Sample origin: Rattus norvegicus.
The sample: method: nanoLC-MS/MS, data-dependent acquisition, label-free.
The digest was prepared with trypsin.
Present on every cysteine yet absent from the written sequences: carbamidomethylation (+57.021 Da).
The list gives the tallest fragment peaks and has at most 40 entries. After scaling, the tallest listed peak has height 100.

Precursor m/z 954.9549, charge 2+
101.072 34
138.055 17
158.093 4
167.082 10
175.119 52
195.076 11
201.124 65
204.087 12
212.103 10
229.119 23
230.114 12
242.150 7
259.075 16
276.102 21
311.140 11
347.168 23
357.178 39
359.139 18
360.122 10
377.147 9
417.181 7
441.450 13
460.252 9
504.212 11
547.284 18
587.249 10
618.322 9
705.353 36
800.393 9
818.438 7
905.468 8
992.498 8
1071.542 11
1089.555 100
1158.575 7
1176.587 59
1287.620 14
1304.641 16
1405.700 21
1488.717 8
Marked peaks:
y1 +R: 175.119
y3 +GD: 347.168
y4 +L: 460.252
y5 +S: 547.284
y6 +A: 618.322
y7 +S: 705.353
y8 +L: 818.438
y9 +S: 905.468
y10 +S: 992.498
y11 +P: 1089.555
y12 +S: 1176.587
y13 +Q: 1304.641
y14 +T: 1405.700
b2 +DI: 229.119
b3 +Q: 357.178
b4 +M(ox): 504.212
y1-NH3: 158.093
y11-H2O: 1071.542
y12-H2O: 1158.575
y13-NH3: 1287.620
b5-H2O: 587.249
a2: 201.124
int(TQ-H2O): 212.103
int(TQ): 230.114
int(IQ): 242.150
int(QM(ox)): 276.102
int(QM(ox)T-H2O): 359.139
int(QM(ox)T): 377.147
imm Q: 101.072
Top hit: DIQM(ox)TQSPSSLSASLGDR (0.99)
Modified residues: oxidation on M4
Formula: C76H129N23O32S
Monoisotopic mass: 1907.8895 Da
Error: +3.0 ppm
Share of listed intensity explained: 84%
Source protein: Ig-like domain-containing protein (A0ABK0LY13)
Organism: Rattus norvegicus
Neutral mass: 1907.895 Da
Termini: one end was not made by the enzyme
Order taken from the database: D1-I2, G16-D17